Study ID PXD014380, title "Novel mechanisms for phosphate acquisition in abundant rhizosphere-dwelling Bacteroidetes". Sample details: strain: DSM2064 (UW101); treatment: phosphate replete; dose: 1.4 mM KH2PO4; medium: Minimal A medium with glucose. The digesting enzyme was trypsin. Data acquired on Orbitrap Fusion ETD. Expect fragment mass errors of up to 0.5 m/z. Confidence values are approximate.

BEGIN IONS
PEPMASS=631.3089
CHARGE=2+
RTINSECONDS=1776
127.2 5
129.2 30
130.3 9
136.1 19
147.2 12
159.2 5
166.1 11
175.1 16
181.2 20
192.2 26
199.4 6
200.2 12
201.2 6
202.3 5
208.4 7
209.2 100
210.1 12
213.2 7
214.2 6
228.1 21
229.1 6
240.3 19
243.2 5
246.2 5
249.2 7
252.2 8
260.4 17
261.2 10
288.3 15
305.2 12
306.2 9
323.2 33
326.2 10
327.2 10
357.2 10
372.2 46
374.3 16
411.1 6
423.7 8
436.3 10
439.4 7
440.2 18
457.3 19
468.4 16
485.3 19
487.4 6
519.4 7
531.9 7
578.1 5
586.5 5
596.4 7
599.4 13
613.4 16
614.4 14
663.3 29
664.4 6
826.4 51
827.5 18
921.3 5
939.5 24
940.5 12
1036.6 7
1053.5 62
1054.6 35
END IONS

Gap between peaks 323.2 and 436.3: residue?
The gap comes to 113.1. The residue that fits is leucine or isoleucine (L/I), residue mass 113.1.

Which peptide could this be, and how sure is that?
* AHNIYGTQMAR (prob. 0.98)

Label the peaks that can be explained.
- 175.1: y1+
- 246.2: y2+
- 663.3: y6+
- 826.4: y7+
- 939.5: y8+
- 1053.5: y9+
- 209.2: b2+
- 323.2: b3+
- 436.3: b4+
- 599.4: b5+
- 228.1: y2-H2O+
- 1036.6: y9-NH3+
- 305.2: b3-H2O+
- 181.2: a2+
- 136.1: imm. Y
- 664.4: y6+ iso1
- 827.5: y7+ iso1
- 940.5: y8+ iso1
- 1054.6: y9+ iso1

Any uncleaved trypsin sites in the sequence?
None were missed.

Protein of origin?
Alpha-glucosidase (NU08_2370, A0A444VZ18, Flavobacterium anhuiense), residues 437 to 447; the same sequence is also encoded elsewhere (other genes: 2).